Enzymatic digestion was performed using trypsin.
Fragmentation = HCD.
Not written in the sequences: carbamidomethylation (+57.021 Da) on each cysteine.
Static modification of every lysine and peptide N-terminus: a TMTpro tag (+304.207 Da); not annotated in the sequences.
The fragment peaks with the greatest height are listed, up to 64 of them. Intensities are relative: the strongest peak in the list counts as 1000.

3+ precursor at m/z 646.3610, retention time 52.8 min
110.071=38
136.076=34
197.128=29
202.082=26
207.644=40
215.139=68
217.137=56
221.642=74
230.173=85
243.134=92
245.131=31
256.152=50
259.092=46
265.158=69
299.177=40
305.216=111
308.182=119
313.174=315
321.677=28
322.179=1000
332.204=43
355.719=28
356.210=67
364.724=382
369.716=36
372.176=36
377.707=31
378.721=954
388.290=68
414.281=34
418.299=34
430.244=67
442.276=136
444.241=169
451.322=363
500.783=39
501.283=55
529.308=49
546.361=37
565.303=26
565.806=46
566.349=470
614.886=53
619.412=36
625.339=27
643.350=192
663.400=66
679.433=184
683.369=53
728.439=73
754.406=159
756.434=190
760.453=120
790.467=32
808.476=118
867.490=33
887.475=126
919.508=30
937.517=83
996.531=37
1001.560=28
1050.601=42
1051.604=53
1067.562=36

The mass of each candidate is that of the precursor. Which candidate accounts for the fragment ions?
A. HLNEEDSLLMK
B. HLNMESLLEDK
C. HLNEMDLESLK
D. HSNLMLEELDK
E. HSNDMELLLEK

Pick D, HSNLMLEELDK.

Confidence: 99%
Peak annotations:
immonium H	110.071
int SN	202.082
int LE-CO	215.139
int LM-CO	217.137
b1++	221.642
int LE	243.134
int LM	245.131
b2-H2O++	256.152
int EE	259.092
b2++	265.158
whole tag	305.216
b3-H2O++	313.174
b3++	322.179
b4-H2O++	369.716
int LEE	372.176
b4++	378.721
a1	414.281
b1	442.276
b5++	444.241
y1	451.322
b6++	500.783
b2	529.308
b7++	565.303
y2	566.349
b3-H2O	625.339
b3	643.350
y3	679.433
a4	728.439
b4	756.434
y4-H2O	790.467
y4	808.476
b5	887.475
y5-H2O	919.508
y5	937.517
y6	1050.601
y6 M+1	1051.604